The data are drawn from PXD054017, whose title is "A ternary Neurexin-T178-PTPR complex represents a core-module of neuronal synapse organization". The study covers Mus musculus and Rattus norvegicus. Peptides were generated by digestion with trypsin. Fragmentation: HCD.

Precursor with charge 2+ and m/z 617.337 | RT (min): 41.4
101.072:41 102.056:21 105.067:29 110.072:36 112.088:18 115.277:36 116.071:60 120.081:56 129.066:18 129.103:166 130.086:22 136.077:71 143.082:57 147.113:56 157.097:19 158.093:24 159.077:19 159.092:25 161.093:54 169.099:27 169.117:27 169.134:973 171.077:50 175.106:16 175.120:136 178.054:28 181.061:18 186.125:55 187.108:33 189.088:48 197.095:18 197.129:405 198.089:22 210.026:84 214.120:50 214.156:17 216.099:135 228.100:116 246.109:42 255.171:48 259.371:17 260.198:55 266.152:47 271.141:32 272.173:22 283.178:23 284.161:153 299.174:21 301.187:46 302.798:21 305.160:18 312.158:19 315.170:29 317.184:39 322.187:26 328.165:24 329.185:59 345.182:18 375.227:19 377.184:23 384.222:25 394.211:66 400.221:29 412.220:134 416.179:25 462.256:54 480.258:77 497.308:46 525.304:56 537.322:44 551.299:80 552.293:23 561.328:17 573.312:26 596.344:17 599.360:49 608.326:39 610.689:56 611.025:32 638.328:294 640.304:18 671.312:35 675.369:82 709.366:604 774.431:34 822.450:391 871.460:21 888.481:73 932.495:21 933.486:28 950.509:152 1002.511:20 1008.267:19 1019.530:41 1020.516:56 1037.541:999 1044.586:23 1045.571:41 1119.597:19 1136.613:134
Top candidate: PVSQLASAGTFR [99%]
Mods: none
Formula: C54H88N16O17
Calculated mass: 1232.6513 Da
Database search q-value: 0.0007
From protein: Synaptoporin, isoform CRA_c (Synpr, A6K082)
Protein's organism: Rattus norvegicus
Neutral mass: 1232.659 Da
Cleavage: one end was not made by the enzyme
Peaks accounted for:
  101.072 imm Q
  112.088 imm R-17
  120.081 imm F
  129.066 int(AG)
  158.093 y_1-17
  159.077 int(AS)
  169.099 int(VS-18)
  169.134 a_2
  175.120 y_1
  187.108 int(VS)
  197.129 b_2
  198.089 int(SQ-18)
  216.099 int(SQ)
  266.152 b_3-18
  284.161 b_3
  305.160 y_2-17
  315.170 int(VSQ)
  322.187 y_2
  329.185 int(SQL)
  377.184 int(AGTF)
  384.222 a_4
  394.211 b_4-18
  400.221 int(SQLA)
  412.220 b_4
  480.258 y_4
  497.308 a_5
  525.304 b_5
  551.299 y_5
  596.344 b_6
  608.326 prec-18^2
  638.328 y_6
  709.366 y_7
  822.450 y_8
  932.495 y_9-18
  933.486 y_9-17
  950.509 y_9
  1019.530 y_10-18
  1020.516 y_10-17
  1037.541 y_10
  1136.613 y_11